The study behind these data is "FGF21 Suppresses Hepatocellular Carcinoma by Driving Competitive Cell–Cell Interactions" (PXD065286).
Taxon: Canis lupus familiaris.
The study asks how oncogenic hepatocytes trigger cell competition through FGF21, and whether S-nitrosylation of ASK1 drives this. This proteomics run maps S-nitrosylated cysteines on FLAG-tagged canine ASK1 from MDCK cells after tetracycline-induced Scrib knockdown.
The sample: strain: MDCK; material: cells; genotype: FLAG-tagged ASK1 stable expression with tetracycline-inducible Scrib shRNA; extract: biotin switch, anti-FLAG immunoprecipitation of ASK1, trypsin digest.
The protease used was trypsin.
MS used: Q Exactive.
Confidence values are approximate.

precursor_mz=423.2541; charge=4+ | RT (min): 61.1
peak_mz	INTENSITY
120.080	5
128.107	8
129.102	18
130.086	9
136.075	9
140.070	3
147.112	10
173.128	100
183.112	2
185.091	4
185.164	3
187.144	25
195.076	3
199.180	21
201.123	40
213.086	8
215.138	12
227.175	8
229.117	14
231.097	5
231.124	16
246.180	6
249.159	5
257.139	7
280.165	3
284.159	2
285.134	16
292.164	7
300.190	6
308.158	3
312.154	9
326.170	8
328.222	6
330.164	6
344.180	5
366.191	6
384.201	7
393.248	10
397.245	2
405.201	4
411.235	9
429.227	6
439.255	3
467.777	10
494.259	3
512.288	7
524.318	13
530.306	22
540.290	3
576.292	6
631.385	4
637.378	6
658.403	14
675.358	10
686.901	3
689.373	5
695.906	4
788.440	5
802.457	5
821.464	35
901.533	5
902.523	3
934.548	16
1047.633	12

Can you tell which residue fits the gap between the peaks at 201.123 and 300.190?
The residue matching the gap of 99.067 is valine (V), residue mass 99.068.

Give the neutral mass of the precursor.
The m/z less the proton mass (1.00728), all multiplied by 4, is 1688.987 Da.

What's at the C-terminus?
It is lysine (K).

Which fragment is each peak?
147.112 y(1) +K, 246.180 y(2) +V, 393.248 y(3) +F, 530.306 y(4) +H, 658.403 y(5) +K, 821.464 y(6) +Y, 411.235 y(6)^2, 934.548 y(7) +I, 467.777 y(7)^2, 1047.633 y(8) +L, 524.318 y(8)^2, 631.385 y(10)^2 +TI, 695.906 y(11)^2 +E, 201.123 b(2) +SI, 300.190 b(3) +V, 129.102 y(1)-H2O, 130.086 y(1)-NH3, 686.901 y(11)-H2O^2, 183.112 b(2)-H2O, 173.128 a(2), 187.144 int TI-CO, 199.180 int IL-CO, 213.086 int ET-H2O, 215.138 int TI, 227.175 int IL, 229.117 int VE, 231.097 int ET, 257.139 int HF-CO, 285.134 int HF, 292.164 int YK, 312.154 int VET-H2O, 326.170 int ETI-H2O, 328.222 int TIL, 330.164 int VET, 344.180 int ETI, 384.201 int HFV, 576.292 int YKHF, 120.080 immonium F, 136.075 immonium Y

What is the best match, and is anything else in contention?
* SIVETILIYKHFVK, 0.99

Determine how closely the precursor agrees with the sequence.
The computed m/z is 423.2539; the error is therefore +0.5 ppm.

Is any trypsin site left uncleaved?
Number missed: 1, directly after K10.

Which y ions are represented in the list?
y1, y2, y3, y4, y5, y6, y7, y8, y10 and y11.

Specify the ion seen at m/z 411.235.
m/z 411.235 corresponds to y(6)^2, i.e. the last 6 residues (YKHFVK), charge 2+.